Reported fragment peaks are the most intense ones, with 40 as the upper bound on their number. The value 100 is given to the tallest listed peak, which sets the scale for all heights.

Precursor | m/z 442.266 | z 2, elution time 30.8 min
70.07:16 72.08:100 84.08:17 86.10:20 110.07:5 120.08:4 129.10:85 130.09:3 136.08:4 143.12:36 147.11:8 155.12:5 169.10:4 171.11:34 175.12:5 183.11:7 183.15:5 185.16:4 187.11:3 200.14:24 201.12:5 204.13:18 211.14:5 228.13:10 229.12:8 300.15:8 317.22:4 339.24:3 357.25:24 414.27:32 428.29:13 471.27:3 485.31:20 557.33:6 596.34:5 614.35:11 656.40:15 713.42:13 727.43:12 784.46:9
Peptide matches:
1) VAVE[+57.0215]APLK (60%)
2) something unlisted (40%)
Neutral mass: 882.517 Da
Annotation:
70.07,immonium P
72.08,immonium V
84.08,immonium K-NH3
86.10,immonium L/I
129.10,y1-H2O
130.09,y1-NH3
143.12,a2
147.11,y1
169.10,int AP
171.11,b2
183.15,int PL-CO
211.14,int PL
339.24,y3-H2O
357.25,y3
428.29,y4
596.34,y5-H2O
614.35,y5
713.42,y6
784.46,y7

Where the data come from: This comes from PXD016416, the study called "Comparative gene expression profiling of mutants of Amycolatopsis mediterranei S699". The sample is from Amycolatopsis mediterranei S699. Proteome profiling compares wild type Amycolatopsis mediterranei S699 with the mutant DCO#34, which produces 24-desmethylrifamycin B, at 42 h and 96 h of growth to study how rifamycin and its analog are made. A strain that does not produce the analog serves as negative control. Proteins were digested with trypsin. Instrument: Q Exactive.